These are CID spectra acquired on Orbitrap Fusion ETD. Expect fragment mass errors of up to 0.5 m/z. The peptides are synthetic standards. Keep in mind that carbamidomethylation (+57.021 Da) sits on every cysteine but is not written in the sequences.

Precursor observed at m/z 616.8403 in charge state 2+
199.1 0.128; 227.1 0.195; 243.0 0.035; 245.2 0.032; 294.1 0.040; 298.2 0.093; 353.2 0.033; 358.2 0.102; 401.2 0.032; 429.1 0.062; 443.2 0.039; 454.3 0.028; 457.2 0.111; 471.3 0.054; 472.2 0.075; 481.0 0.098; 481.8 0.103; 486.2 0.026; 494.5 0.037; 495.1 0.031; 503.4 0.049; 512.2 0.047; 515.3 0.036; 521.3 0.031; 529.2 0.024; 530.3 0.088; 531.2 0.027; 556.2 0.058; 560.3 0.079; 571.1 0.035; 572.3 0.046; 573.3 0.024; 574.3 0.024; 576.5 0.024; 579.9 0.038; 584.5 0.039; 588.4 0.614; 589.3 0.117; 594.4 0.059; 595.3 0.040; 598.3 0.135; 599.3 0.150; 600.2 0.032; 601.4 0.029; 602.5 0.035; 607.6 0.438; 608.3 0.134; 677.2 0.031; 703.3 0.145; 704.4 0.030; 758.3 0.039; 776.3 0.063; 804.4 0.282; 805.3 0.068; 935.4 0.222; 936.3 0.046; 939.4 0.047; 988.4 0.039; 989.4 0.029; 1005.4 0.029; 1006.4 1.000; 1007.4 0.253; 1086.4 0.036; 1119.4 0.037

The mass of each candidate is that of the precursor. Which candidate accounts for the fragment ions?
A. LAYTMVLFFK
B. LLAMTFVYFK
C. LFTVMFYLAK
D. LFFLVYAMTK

LLAMTFVYFK, labeled B.

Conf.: firm
Marked peaks:
mz,ion
199.1,a2
227.1,b2
294.1,y2
298.2,b3
401.2,a4
429.1,b4
457.2,y3
512.2,b5-H2O
530.3,b5
531.2,b5 iso1
556.2,y4
560.3,y9++
607.6,prec-H2O++
677.2,b6
703.3,y5
704.4,y5 iso1
758.3,b7-H2O
776.3,b7
804.4,y6
805.3,y6 iso1
935.4,y7
936.3,y7 iso1
939.4,b8
988.4,y8-H2O
1006.4,y8
1007.4,y8 iso1
1086.4,b9
1119.4,y9